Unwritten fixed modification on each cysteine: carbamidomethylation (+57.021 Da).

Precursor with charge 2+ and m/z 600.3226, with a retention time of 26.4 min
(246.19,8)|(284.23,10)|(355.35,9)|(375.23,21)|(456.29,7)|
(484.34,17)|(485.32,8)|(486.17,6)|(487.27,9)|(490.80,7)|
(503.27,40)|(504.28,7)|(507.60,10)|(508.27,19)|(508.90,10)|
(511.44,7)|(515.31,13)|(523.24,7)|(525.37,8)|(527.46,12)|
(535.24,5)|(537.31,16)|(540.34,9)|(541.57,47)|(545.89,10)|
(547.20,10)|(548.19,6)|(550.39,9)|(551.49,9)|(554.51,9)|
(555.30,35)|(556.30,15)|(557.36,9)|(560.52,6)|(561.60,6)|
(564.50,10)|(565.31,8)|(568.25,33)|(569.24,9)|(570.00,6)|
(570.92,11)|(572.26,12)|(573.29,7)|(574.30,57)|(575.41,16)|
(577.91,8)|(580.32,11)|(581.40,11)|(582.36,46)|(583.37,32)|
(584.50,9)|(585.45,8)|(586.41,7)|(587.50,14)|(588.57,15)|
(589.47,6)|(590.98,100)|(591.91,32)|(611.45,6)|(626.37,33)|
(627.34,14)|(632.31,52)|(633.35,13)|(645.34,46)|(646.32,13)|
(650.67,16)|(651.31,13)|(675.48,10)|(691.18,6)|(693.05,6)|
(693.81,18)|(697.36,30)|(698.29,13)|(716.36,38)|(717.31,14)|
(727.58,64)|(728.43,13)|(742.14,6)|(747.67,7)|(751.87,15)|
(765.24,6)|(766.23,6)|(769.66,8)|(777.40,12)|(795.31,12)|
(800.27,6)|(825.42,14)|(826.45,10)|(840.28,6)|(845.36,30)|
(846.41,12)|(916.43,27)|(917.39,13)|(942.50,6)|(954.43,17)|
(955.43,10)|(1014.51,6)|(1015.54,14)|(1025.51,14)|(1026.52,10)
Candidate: ALVAEAAAQEAR (confidence 0.99)
Monoisotopic mass: 1198.6306 Da; Precursor error: +0.0 ppm; Matched intensity: 45%; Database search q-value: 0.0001; From protein: Splicing factor 3A subunit 1 (CHLRE_06g307450v5, A0A2K3DRF1); Position in protein: 360-371; Protein's organism: Chlamydomonas reinhardtii
Ions assigned: precursor-H2O^2 = 590.98; y5 = 574.30; y6 = 645.34; y4 = 503.27; y7 = 716.36; b6 = 555.30; b7 = 626.37; b8 = 697.36; y8 = 845.36; y9 = 916.43; y3 = 375.23; y10^2 = 508.27; b10 = 954.43; b5 = 484.34; y5 isotope = 575.41; b6-H2O = 537.31; b9 = 825.42; y10 = 1015.54; b11 = 1025.51; y7 isotope = 717.31; b8 isotope = 698.29; y9 isotope = 917.39; y6 isotope = 646.32; y8 isotope = 846.41; b10 isotope = 955.43; b3 = 284.23; b11 isotope = 1026.52; b4 = 355.35; y2 = 246.19; y4 isotope = 504.28; a5 = 456.29

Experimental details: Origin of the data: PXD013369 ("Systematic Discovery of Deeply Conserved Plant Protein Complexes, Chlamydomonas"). Source species: Chlamydomonas reinhardtii. Native lysis (liquid N2 grinding, freeze-thaw, NP40 buffer, sonication) or CelLytic PN nuclear extraction; SEC (BioSep-SEC-s4000) or mixed-bed ion exchange (PolyWAX-PolyWAX-PolyCAT); trypsin digestion (SP3 or in solution); C18 desalting; 75 min topspeed CID LC-MS/MS on Orbitrap Fusion or Fusion Lumos. Sample conditions: run type: fraction series; material: whole cells; fraction: 50. The proteins underwent trypsin digestion. Fragmentation type: CID. Fragments were measured at unit resolution, so match them within 0.5 m/z.